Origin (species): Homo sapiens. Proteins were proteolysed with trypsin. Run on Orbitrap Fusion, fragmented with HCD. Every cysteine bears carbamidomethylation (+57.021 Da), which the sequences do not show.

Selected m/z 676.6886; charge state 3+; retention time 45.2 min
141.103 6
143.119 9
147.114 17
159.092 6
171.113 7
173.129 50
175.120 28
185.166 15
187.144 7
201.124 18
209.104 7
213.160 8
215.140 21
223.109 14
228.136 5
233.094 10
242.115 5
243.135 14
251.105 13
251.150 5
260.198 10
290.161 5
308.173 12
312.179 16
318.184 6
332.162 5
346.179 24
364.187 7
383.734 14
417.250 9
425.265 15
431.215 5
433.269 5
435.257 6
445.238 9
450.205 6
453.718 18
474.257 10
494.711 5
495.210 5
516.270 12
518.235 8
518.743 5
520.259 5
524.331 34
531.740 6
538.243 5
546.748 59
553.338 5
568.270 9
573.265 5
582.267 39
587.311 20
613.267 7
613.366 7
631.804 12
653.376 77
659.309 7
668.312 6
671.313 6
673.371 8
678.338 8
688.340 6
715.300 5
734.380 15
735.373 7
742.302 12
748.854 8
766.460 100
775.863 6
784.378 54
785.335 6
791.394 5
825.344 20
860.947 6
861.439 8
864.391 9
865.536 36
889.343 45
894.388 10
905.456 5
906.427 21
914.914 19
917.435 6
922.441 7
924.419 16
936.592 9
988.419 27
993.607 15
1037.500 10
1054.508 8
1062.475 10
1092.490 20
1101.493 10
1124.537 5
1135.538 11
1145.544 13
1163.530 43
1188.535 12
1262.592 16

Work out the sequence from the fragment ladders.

Converting the precursor at m/z 676.6886 (3+) to neutral mass gives 2027.044 Da.

y ladder as read from the C-terminus, with water plus a proton (19.018) as the base:
y1 175.120: +156.102 = R
y2 312.179: +137.059 = H
y3 425.265: +113.086 = L/I
y4 524.331: +99.066 = V
y5 653.376: +129.045 = E
y6 766.460: +113.084 = L/I
y7 865.536: +99.076 = V
The whole peptide (MH+) lies 1162.52 above the last y ion, matching a gap, left open

Take a proton (1.007) as the start and read the b series from the N-terminus:
b2 171.113: +170.106 = possibly A + V, or G + L/I
b3 308.173: +137.060 = H
b4 445.238: +137.065 = H
b5 516.270: +71.032 = A
b6 587.311: +71.041 = A
b7 734.380: +147.069 = F
b8 791.394: +57.014 = G
b9 906.427: +115.033 = D
b? 1092.490: +186.063 = possibly W, or A + D, or E + G
b? 1163.530: +71.040 = A
b? 1262.592: +99.062 = V

These steps get as far as [gap 170.106]HHAAFGD[gap 186.063]AVLEVLHR, leaving the gaps open. Leu and Ile weigh the same, so both are written L.

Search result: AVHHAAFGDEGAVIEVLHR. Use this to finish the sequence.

170.106: AV, 170.106 by calculation
186.063: EG, 186.064 by calculation
Peptide mass: 2027.034 Da (calculated).

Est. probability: 99%
Identified fragments: 766.460 y(6)+; 653.376 y(5)+; 546.748 b(11)++; 1163.530 b(12)+; 582.267 b(12)++; 865.536 y(7)+; 524.331 y(4)+; 175.120 y(1)+; 215.140 int(IE-CO); 906.427 b(9)+; 1092.490 b(11)+; 587.311 b(6)+; 453.718 b(9)++; 312.179 y(2)+; 1262.592 b(13)+; 425.265 y(3)+; 185.166 int(VI-CO); 734.380 b(7)+; 243.135 int(IE); 383.734 y(6)++; 631.804 b(13)++; 308.173 b(3)+; 516.270 b(5)+; 1135.538 a(12)+; 143.119 a(2)+; 445.238 b(4)+; 213.160 int(VI); 518.235 b(10)++; 209.104 int(HA); 171.113 b(2)+; 688.340 b(14)++; 860.947 y(16)++; 318.184 y(5)-H2O++; 228.136 int(GAV); 573.265 b(12)-H2O++; 791.394 b(8)+; 290.161 b(3)-H2O+; 251.150 int(LH); 433.269 y(7)++